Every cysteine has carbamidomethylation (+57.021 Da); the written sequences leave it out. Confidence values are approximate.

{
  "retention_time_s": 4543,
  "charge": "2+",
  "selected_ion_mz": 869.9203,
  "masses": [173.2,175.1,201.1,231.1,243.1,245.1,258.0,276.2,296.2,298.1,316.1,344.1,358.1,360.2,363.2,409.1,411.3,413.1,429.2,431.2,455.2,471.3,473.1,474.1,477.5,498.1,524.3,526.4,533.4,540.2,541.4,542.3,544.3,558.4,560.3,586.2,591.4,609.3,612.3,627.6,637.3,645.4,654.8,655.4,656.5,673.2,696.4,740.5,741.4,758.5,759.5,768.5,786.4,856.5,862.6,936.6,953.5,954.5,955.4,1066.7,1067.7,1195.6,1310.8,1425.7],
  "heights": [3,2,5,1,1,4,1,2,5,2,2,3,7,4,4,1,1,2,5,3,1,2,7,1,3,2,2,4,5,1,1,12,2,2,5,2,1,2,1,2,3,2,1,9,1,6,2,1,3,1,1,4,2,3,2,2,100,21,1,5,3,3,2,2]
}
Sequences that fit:
  LSLDDEIPCYGLSTR (99%)
Monoisotopic mass: 1737.8244 Da
Precursor mass error: +1.0 ppm
Bonds covered: 9 of 14
Observed mass: 1737.826 Da
Annotation:
* 173.2 = a2
* 201.1 = b2
* 296.2 = b3-H2O
* 363.2 = y3
* 429.2 = b4
* 477.5 = y8^2
* 526.4 = b5-H2O
* 533.4 = y5
* 544.3 = b5
* 655.4 = b6-H2O
* 656.5 = b6-H2O isotope
* 673.2 = b6
* 768.5 = b7-H2O
* 786.4 = b7
* 856.5 = y7
* 936.6 = y8-NH3
* 953.5 = y8
* 954.5 = y8 isotope
* 1066.7 = y9
* 1067.7 = y9 isotope
* 1195.6 = y10
* 1425.7 = y12

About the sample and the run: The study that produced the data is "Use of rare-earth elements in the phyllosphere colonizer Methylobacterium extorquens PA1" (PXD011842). Taxonomy: Methylorubrum extorquens PA1. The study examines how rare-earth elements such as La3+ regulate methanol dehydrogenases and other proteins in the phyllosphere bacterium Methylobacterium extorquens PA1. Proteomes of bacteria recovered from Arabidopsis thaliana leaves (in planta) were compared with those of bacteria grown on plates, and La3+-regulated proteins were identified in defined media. Recorded for this sample: strain: PA1; material: bacterial cells. Cleavage enzyme: trypsin. The spectra come from Orbitrap Fusion, and fragmentation was by HCD. Fragment tolerance: 0.5 m/z.